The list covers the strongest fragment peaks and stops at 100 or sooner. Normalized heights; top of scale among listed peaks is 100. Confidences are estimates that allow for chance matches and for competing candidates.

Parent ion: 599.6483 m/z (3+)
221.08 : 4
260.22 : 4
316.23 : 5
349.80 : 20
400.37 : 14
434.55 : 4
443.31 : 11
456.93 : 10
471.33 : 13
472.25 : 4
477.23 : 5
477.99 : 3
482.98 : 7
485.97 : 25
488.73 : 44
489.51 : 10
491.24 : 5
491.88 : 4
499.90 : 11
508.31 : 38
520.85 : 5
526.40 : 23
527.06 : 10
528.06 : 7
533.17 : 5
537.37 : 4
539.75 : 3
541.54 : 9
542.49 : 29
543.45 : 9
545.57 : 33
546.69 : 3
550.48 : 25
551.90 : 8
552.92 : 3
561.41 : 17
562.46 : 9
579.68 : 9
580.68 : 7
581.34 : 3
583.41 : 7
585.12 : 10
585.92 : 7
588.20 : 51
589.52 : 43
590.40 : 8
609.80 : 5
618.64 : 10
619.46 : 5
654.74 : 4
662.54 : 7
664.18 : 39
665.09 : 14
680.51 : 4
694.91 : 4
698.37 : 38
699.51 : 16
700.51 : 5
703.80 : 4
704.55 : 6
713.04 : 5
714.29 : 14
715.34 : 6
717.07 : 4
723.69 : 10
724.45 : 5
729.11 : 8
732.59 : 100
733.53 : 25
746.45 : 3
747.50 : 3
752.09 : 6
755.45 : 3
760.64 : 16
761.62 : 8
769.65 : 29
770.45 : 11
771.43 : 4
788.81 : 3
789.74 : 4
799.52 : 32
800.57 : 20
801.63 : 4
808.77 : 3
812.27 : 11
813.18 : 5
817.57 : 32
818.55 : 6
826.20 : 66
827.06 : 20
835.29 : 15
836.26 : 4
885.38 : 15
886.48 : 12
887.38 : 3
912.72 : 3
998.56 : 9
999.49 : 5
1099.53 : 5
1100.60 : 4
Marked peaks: 260.22 (y2), 561.41 (y5), 698.37 (y6), 349.80 (y6 2+), 799.52 (y7), 400.37 (y7 2+), 912.72 (y8), 456.93 (y8 2+), 542.49 (y10 2+), 664.18 (y12 2+), 732.59 (y13 2+), 488.73 (y13 3+), 817.57 (y15 2+), 545.57 (y15 3+), 221.08 (b2), 471.33 (b4), 585.12 (b5), 714.29 (b6), 885.38 (b8), 998.56 (b9), 499.90 (b9 2+), 1099.53 (b10), 550.48 (b10 2+), 713.04 (b13 2+), 769.65 (b14 2+), 826.20 (b15 2+), 316.23 (b3-H2O), 472.25 (b4 M+1), 562.46 (y5 M+1), 699.51 (y6 M+1), 715.34 (b6 M+1), 800.57 (y7 M+1), 999.49 (b9 M+1), 1100.60 (b10 M+1)
Leading candidate: YGIHNEGNITHSTLLK (confidence 0.99)
PTMs: none
Molecular formula: C79H125N23O25
Calculated monoisotopic mass: 1795.9217 Da
Cleavages seen: 13 of 15
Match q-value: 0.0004
Observed mass: 1795.923 Da
Residues the ladder does not order: G7-N8, S12-T13

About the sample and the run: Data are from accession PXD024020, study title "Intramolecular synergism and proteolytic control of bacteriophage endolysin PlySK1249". Organisms in this study: Streptococcus agalactiae FSL S3-026 and Streptococcus dysgalactiae subsp. equisimilis SK1249. Proteins were subjected to digestion with trypsin. Low-resolution MS/MS; allow 0.5 m/z on fragment masses.